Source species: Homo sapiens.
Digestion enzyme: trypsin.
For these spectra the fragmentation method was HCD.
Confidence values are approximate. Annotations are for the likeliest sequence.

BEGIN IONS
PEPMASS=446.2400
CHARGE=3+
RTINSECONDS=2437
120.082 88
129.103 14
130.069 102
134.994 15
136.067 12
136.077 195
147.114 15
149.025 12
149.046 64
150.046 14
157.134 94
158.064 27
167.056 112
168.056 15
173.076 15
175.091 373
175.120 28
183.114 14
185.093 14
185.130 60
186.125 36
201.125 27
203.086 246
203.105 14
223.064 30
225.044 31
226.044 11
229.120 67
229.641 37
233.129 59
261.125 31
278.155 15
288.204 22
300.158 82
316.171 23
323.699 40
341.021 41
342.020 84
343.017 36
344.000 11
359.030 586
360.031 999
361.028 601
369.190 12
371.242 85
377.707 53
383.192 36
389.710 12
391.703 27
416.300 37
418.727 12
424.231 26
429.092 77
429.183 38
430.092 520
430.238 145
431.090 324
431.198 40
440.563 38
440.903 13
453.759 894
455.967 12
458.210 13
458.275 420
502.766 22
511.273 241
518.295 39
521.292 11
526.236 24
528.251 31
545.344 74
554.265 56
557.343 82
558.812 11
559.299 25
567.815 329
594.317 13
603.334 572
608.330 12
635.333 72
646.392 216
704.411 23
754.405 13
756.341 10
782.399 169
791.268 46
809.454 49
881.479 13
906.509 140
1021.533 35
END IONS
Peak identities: {"147.114": "y1+", "416.300": "y3+", "545.344": "y4+", "646.392": "y5+", "323.699": "y5++", "809.454": "y6+", "906.509": "y7+", "453.759": "y7++", "1021.533": "y8+", "511.273": "y8++", "567.815": "y9++", "603.334": "y10++", "203.086": "b2+", "316.171": "b3+", "431.198": "b4+", "528.251": "b5+", "129.103": "y1-H2O+", "558.812": "y9-H2O++", "559.299": "y9-NH3++", "175.091": "a2+", "440.563": "prec-NH3+++", "300.158": "int(ALD)", "136.077": "imm. Y"}
Ranking:
1) MALDPYTELRK 0.99
Modifications: none | Chemical formula: C59H97N15O18S | Monoisotopic mass: 1335.6857 Da | Precursor error: +9.3 ppm | Intensity explained: 39% | Bonds covered: 9 of 10 | Protein: EF-hand domain-containing protein 1 (EFHC1, Q5JVL4) | Location: 207-217 | Species: Homo sapiens | Neutral mass: 1335.698 Da | Order not fixed by the main ion series: L9-R10